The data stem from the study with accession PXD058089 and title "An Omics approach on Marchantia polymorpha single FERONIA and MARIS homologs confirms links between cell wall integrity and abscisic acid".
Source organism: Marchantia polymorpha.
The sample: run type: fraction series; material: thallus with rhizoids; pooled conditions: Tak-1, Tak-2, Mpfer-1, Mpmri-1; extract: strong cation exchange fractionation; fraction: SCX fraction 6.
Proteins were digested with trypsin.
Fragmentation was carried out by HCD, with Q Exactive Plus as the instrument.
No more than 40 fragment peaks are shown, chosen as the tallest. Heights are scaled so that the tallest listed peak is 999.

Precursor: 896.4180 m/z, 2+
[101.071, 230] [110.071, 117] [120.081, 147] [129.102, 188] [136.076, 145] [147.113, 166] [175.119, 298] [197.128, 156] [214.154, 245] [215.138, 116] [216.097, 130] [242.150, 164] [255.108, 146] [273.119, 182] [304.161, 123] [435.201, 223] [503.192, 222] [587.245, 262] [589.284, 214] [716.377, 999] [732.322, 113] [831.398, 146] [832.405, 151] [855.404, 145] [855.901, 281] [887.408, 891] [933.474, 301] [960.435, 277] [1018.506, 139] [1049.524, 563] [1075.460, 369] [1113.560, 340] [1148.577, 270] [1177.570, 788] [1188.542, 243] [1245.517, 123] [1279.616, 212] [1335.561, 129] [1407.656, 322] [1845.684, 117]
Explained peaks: 101.071: a1 | 175.119: y1 | 214.154: a2 | 216.097: internal-SQ | 242.150: b2 | 304.161: y2 | 435.201: y3 | 587.245: b5-NH3 | 716.377: y6 | 732.322: y12++ | 831.398: y7 | 832.405: y7 iso1 | 887.408: precursor-H2O++ | 960.435: y8 | 1075.460: y9 | 1188.542: y10
First choice: QLSQM(ox)LDEDPALMER, 99%
Modifications: oxidation on M5
Monoisotopic mass: 1790.8179 Da
Mass error: +2.0 ppm
Observed mass: 1790.821 Da